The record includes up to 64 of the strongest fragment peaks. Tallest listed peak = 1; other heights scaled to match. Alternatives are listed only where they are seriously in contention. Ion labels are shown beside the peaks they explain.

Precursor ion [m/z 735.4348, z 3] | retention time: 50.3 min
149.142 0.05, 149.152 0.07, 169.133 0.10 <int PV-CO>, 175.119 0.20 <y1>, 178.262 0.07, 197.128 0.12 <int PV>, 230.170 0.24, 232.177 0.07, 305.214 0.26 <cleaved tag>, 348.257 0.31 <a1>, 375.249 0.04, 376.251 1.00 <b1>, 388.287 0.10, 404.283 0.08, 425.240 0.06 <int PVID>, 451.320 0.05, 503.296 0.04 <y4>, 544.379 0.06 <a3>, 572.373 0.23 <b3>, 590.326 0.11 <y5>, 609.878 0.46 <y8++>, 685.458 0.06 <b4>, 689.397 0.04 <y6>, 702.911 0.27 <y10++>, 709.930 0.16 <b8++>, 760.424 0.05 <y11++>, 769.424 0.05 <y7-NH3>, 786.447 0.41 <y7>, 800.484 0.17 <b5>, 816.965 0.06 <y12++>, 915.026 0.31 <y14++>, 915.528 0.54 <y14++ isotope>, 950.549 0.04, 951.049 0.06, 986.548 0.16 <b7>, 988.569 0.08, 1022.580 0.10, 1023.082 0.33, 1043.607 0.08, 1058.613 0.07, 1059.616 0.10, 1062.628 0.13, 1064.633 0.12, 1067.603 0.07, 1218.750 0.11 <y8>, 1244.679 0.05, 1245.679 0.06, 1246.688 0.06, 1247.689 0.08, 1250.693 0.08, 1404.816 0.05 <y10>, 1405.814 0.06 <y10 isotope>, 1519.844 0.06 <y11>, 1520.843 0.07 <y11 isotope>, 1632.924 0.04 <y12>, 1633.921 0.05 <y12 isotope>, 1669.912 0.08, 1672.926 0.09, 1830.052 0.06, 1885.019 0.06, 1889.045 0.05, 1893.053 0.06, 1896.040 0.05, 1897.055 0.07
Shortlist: {"[TMTpro]-APVIDADK[TMTpro]PVSSQLR": "99%"}
Modified residues: a TMTpro tag on the N-terminus and a TMTpro tag on K8
Calculated monoisotopic mass: 2203.2822 Da
Bonds covered: 10 of 14
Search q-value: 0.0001
Source protein: Cytoplasmic dynein 1 heavy chain 1 (Dync1h1, Q9JHU4)
Position in protein: 120-134
Species: Mus musculus
Residues whose order the peaks leave open: P2-V3, A6-D7, S12-L14

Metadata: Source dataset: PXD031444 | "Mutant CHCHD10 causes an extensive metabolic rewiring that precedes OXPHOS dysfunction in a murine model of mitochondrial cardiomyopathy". The analysed material came from Mus musculus. Conditions of this sample: material: heart. The sample was digested using trypsin. Fragment spectra were generated by HCD and measured on Orbitrap Fusion Lumos.